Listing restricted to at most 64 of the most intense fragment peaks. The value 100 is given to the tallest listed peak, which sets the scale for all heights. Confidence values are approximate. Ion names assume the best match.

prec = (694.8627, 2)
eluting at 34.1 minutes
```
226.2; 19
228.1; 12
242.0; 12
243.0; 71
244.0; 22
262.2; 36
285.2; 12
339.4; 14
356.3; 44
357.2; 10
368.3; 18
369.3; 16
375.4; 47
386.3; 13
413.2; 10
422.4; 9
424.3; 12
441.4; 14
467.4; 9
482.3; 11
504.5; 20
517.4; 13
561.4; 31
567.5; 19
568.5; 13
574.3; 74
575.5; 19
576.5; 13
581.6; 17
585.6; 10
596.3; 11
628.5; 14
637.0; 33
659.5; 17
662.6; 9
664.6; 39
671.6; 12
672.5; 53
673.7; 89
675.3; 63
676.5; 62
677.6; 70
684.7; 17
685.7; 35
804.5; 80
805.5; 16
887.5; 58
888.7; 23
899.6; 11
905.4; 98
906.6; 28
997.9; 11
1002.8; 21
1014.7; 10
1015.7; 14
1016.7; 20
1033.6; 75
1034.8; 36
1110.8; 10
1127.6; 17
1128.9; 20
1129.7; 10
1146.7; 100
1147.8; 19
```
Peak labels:
226.2	b2-NH3
262.2	y2
356.3	b3
357.2	b3 iso1
375.4	y3
467.4	b4-NH3
504.5	y4
517.4	y9^2
561.4	y5
585.6	b5
659.5	y11^2
675.3	y6
685.7	precursor-H2O^2
804.5	y7
805.5	y7 iso1
905.4	y8
906.6	y8 iso1
1014.7	b9
1033.6	y9
1034.8	y9 iso1
1127.6	b10
1146.7	y10
1147.8	y10 iso1
Rank 1: AK[+43.0058]LQTENGELSR
Match probability: 45%
Runners-up: [+43.0058]-AKLQTENGELSR (45%)
These differ only in where the modification sits.
Species: Mus musculus
Measured neutral mass: 1387.711 Da

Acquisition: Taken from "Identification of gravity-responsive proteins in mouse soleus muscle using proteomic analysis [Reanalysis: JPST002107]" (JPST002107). Material from Mus musculus was analysed. Proteomic study of mouse soleus muscle under altered gravity (spaceflight, hypergravity and hindlimb unloading) to find gravity-responsive proteins linked to muscle and bone loss. Muscles from male C57BL/6J mice were analysed against matched controls, and soluble and insoluble protein fractions appear to have been measured separately. The proteins underwent trypsin digestion. The instrument in this experiment was LTQ Orbitrap Elite; ions were fragmented by CID. The fragment scans are low resolution (about ±0.5 m/z).